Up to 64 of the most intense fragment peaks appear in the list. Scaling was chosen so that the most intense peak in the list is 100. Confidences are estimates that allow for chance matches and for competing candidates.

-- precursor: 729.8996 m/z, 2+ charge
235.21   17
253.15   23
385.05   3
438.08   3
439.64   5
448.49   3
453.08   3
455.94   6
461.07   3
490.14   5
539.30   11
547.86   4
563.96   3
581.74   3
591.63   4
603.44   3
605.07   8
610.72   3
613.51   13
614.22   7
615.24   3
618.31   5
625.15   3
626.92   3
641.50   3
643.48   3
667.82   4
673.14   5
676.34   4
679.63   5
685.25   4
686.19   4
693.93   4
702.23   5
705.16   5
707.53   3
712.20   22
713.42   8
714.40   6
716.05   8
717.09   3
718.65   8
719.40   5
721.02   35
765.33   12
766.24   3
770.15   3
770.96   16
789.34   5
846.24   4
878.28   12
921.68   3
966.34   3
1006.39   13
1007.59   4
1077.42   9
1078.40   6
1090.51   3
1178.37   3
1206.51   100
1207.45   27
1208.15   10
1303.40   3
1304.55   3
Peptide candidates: {"(tmt)-LFQFLQAEPH": "confident, 99%"}
Modified residues: a TMT 6/10/11-plex tag on the N-terminus
Formula: C67[13C]4H104N15[15N]O17
Calculated mass: 1457.7870 Da
Intensity explained: 49%
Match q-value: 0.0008
Specificity: one end was not made by the enzyme
Peak identities:
- 253.15: y2
- 453.08: y4
- 490.14: b2
- 618.31: b3
- 676.34: y6-H2O
- 721.02: precursor-H2O(2+)
- 765.33: b4
- 766.24: b4 M+1
- 878.28: b5
- 1006.39: b6
- 1077.42: b7
- 1078.40: b7 M+1
- 1206.51: b8
- 1207.45: b8 M+1

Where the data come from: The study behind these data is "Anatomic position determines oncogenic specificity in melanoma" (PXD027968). The sample analysed here came from Homo sapiens. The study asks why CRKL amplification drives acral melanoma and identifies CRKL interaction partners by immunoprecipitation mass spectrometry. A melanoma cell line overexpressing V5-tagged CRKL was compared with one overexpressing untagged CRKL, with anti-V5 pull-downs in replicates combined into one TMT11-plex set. Recorded for this sample: strain: WM3918; material: melanoma cells; genotype: CRKL overexpression; extract: anti-V5 immunoprecipitation; multiplexed groups: V5-tagged CRKL bait (6 replicates) and untagged CRKL control (5 replicates). Peptides were generated by digestion with trypsin. Fragmentation: CID; instrument: Orbitrap Fusion Lumos. Fragment masses are of low resolution, good to about 0.5 m/z.